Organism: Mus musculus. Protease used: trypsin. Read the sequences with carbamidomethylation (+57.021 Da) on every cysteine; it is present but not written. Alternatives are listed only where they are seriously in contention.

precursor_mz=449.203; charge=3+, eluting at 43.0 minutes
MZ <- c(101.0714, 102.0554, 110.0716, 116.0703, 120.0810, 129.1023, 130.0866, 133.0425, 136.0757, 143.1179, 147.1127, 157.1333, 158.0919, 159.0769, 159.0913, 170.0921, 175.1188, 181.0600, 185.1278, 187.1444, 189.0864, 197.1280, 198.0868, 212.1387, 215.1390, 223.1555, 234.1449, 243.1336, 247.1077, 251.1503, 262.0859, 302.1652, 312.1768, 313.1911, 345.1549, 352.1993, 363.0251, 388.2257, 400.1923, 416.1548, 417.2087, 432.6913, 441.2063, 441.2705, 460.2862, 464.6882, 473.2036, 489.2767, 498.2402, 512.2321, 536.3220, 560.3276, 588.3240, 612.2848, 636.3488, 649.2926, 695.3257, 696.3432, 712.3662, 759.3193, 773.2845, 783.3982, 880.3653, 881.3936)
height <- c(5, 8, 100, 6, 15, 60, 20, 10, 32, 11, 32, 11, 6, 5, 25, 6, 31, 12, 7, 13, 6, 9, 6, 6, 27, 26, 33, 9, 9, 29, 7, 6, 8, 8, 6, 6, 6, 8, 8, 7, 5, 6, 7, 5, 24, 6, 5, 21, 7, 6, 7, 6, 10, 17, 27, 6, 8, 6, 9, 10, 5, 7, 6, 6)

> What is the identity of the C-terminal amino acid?
Arginine, symbol R.

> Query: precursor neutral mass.
The expression (m/z − 1.00728) × 3 evaluates to 1344.587 Da.

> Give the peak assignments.
175.1188: y1, 312.1768: y2, 498.2402: y4, 612.2848: y5, 759.3193: y6, 473.2036: y7 2+, 243.1336: b2, 158.0919: y1-NH3, 695.3257: y6-CH4SO, 441.2063: y7-CH4SO 2+, 464.6882: y7-NH3 2+, 215.1390: a2, 345.1549: int(SAW), 102.0554: imm E, 110.0716: imm H, 159.0913: imm W

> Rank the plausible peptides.
IESAWM(ox)NGEHR, probability 0.99
Probable second peptide in the scan: HLTLACHYDSK (3+, m/z 448.88): 147.1127: y1, 234.1449: y2, 251.1503: b2, 352.1993: b3, 512.2321: y4, 536.3220: b5, 649.2926: y5, 880.3653: y7